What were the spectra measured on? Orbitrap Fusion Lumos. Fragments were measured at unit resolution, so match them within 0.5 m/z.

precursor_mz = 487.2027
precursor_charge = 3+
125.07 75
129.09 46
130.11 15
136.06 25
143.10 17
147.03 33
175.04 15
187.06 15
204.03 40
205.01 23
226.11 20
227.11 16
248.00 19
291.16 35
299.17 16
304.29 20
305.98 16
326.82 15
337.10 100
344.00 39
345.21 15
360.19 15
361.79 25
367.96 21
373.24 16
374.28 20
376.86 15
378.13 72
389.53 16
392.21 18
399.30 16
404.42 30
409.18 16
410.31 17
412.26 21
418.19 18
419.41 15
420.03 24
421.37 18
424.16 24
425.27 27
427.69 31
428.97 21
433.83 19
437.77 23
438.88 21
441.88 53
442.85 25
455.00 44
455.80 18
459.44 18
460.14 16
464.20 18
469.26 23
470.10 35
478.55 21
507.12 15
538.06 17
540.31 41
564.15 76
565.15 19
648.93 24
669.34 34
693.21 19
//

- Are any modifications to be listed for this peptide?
  Yes. Present: phosphorylation on S4.

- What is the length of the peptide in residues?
  Its length is 13 residues.

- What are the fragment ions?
  129.09 = y1-18 | 147.03 = y1 | 187.06 = y2-17 | 204.03 = y2 | 291.16 = y3 | 378.13 = y4 | 455.00 = prec-98^3 | 469.26 = y9^2 | 507.12 = y5 | 564.15 = y6 | 565.15 = y6+i | 693.21 = y7

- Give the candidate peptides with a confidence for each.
  KLNS(ph)DEEGESSGK
Assignment confidence: 0.99
Close rivals: -

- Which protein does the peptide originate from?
  RNA polymerase-associated protein LEO1 (Leo1, Q5XJE5), residues 628 to 640.

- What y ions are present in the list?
  y1, y2, y3, y4, y5, y6, y7 and y9.